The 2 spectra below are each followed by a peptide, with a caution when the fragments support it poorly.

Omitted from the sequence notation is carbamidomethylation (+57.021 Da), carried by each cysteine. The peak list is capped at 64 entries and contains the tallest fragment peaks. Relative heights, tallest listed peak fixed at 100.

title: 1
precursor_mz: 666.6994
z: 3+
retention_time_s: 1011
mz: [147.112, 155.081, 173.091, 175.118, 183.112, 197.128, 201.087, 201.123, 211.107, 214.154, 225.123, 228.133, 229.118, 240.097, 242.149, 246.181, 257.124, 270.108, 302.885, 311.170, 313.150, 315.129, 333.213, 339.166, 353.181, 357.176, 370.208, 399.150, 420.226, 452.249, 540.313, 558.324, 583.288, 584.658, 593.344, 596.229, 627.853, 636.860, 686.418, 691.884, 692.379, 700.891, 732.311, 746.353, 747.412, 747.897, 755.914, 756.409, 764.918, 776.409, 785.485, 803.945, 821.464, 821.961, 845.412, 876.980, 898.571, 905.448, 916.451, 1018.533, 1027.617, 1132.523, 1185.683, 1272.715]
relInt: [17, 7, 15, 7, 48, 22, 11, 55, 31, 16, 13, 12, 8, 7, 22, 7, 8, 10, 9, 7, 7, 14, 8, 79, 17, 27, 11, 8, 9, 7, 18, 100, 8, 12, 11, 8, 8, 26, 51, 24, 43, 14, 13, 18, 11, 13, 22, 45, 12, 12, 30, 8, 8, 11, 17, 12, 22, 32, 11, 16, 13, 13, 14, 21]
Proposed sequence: EVQLQQSGTELVKPGASVK - 75%; else anything else - 25%
Neutral mass: 1997.076 Da
Peak annotations: y1+ (147.11), y2+ (246.18), y3+ (333.21), y6+ (558.32), y7+ (686.42), y8+ (785.49), y9+ (898.57), y10+ (1027.62), y12+ (1185.68), y12++ (593.34), y13+ (1272.72), y13++ (636.86), y14++ (700.89), y15++ (764.92), y16++ (821.46), b2+ (229.12), b3+ (357.18), y6-H2O+ (540.31), y13-H2O++ (627.85), y14-H2O++ (691.88), y14-NH3++ (692.38), y15-H2O++ (755.91), y15-NH3++ (756.41), y17-NH3++ (876.98), b2-H2O+ (211.11), b3-H2O+ (339.17), b4-H2O+ (452.25), a2+ (201.12), PG internal (155.08), QL-CO internal (214.15), VQ internal (228.13), QL internal (242.15), QQ internal (257.12), PGAS internal (313.15), QLQ internal (370.21), y16++ isotope (821.96)

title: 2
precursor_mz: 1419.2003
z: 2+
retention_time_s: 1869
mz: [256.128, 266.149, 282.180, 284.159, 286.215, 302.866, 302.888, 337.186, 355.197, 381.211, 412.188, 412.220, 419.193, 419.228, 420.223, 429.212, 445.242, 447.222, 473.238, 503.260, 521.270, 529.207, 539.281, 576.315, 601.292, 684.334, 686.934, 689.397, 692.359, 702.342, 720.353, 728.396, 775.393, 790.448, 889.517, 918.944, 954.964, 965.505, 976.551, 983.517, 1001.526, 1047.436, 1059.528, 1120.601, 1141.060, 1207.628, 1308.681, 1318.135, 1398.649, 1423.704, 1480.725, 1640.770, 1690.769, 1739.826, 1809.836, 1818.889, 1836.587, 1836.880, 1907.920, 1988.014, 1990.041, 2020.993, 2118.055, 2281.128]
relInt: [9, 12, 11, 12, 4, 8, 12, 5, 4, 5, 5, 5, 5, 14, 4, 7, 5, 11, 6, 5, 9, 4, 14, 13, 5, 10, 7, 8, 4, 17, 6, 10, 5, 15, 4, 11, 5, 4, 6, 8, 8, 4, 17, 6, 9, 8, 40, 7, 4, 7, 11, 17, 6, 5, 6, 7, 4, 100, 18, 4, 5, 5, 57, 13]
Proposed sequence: TTAPSVYPLAPVCGDTSGSSVTLGCLVK - 75%; else anything else - 25%
Neutral mass: 2836.386 Da
Peak annotations: y5+ (576.32), y6+ (689.40), y7+ (790.45), y8+ (889.52), y9+ (976.55), y11+ (1120.60), y12+ (1207.63), y13+ (1308.68), y14+ (1423.70), y15+ (1480.73), y16+ (1640.77), y17+ (1739.83), y18+ (1836.88), y18++ (918.94), y19+ (1907.92), y20+ (2020.99), y21+ (2118.06), y21++ (1059.53), y22+ (2281.13), y22++ (1141.06), b7+ (720.35), b10+ (1001.53), y18-H2O+ (1818.89), b3-H2O+ (256.13), b6-H2O+ (539.28), b7-H2O+ (702.34), b10-H2O+ (983.52), a7+ (692.36), PSV-H2O internal (266.15), PLA internal (282.18), PSV internal (284.16), APSV internal (355.20), YPLA internal (445.24), PSVY internal (447.22), PVCGD internal (529.21)

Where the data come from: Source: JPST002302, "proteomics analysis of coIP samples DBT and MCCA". Sample origin: Mus musculus. Digestion was done with trypsin. For these measurements the instrument was Q Exactive and fragmentation was done by HCD.